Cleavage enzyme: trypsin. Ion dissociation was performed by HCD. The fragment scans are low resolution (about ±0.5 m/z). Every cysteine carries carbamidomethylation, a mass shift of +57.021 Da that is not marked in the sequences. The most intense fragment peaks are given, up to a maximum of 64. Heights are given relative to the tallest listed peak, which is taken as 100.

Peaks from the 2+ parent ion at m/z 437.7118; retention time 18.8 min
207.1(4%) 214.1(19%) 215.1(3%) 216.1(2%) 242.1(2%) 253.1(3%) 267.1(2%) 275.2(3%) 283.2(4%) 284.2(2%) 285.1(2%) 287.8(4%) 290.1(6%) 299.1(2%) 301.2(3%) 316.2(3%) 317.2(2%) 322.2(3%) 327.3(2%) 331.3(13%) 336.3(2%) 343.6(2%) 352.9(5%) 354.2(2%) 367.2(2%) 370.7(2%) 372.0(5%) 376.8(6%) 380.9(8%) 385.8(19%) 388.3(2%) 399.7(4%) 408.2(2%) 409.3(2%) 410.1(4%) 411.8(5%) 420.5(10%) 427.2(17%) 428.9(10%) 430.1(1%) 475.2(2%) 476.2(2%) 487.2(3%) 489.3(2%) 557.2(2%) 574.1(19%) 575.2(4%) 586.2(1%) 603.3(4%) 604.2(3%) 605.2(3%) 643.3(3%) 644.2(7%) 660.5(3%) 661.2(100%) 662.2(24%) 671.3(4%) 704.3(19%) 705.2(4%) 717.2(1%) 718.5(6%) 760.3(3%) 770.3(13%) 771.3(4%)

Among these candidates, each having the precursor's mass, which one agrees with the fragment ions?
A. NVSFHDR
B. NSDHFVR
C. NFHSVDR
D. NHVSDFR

Selected: A, NVSFHDR. Matching b and y ions: 10 for A, 4 for B, 4 for C and 3 for D.

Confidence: near certain
Annotation: 661.2 (y5); 662.2 (y5 iso1); 574.1 (y4); 214.1 (b2); 427.2 (y3); 331.3 (y5^2); 428.9 (precursor-18^2); 290.1 (y2); 575.2 (y4 iso1); 283.2 (b3-18); 760.3 (y6); 301.2 (b3); 643.3 (y5-18)